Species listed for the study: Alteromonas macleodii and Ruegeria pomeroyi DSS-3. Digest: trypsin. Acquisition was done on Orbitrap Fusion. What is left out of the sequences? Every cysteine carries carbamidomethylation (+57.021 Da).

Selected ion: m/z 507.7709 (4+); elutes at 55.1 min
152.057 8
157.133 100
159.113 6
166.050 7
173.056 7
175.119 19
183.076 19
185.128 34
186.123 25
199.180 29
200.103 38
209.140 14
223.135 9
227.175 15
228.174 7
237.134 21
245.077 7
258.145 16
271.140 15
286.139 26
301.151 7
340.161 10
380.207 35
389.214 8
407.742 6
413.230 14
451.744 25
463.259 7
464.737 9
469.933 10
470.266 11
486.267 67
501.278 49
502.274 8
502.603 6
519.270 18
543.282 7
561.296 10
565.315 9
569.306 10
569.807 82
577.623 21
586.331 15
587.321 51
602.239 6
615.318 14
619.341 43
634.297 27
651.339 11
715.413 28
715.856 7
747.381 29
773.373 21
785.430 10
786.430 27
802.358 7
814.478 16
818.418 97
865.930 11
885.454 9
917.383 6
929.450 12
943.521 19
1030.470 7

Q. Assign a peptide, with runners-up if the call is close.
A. ALIGKDEGDSVEVKTPGGQK
Probability correct: 99%

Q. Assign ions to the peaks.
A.
157.133 → a2
185.128 → b2
258.145 → y2-NH3
301.151 → int(GKD)
340.161 → int(PGGQ)
389.214 → y4
407.742 → y8^2
463.259 → y9-H2O^2
486.267 → y5
543.282 → b11^2
565.315 → y11^2
569.306 → y6-H2O
577.623 → y17^3
615.318 → y18^3
651.339 → y13^2
715.413 → y7
715.856 → y14^2
773.373 → y15^2
814.478 → y8
865.930 → y17^2
943.521 → y9